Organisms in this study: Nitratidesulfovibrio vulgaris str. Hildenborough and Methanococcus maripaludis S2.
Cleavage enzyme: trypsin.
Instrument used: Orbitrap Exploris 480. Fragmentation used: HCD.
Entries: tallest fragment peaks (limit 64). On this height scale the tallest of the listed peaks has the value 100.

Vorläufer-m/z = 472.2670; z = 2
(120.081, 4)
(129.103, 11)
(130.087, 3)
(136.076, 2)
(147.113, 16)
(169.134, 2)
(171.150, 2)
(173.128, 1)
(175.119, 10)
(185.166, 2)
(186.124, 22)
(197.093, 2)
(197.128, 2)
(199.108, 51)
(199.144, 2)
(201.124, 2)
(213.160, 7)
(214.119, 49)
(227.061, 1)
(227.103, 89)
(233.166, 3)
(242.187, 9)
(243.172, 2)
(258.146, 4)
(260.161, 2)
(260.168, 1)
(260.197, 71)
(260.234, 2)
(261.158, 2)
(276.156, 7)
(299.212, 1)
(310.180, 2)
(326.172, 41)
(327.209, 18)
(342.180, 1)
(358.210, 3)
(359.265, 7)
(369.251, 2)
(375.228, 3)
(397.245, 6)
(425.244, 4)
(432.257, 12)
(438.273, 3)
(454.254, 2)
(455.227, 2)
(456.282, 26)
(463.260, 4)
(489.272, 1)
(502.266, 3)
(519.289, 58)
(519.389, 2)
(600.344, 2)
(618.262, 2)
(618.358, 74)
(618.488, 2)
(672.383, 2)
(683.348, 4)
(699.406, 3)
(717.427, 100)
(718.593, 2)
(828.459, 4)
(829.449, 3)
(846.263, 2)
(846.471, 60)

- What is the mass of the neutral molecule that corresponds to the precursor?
  Multiplying (m/z − 1.00728) by 2 gives a neutral mass of 942.519 Da.

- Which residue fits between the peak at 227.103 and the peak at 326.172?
  The interval measures 99.069 and matches valine (V), residue mass 99.068.

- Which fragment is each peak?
  175.119 is y1, 432.257 is y4, 519.289 is y5, 618.358 is y6, 717.427 is y7, 846.471 is y8, 227.103 is b2, 326.172 is b3, 425.244 is b4, 358.210 is y3-NH3, 502.266 is y5-NH3, 600.344 is y6-H2O, 828.459 is y8-H2O, 829.449 is y8-NH3, 199.108 is a2, 397.245 is a4, 463.260 is precursor-H2O++, 171.150 is int VV-CO, 173.128 is int TV-CO, 199.144 is int VV, 201.124 is int TV, 258.146 is int GTV

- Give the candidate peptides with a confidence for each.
  PEVVSGTVR (99%)

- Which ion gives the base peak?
  Ion: y7. m/z: 717.427. Corresponds to the last 7 residues (VVSGTVR), charge 1+.

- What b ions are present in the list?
  b2, b3 and b4.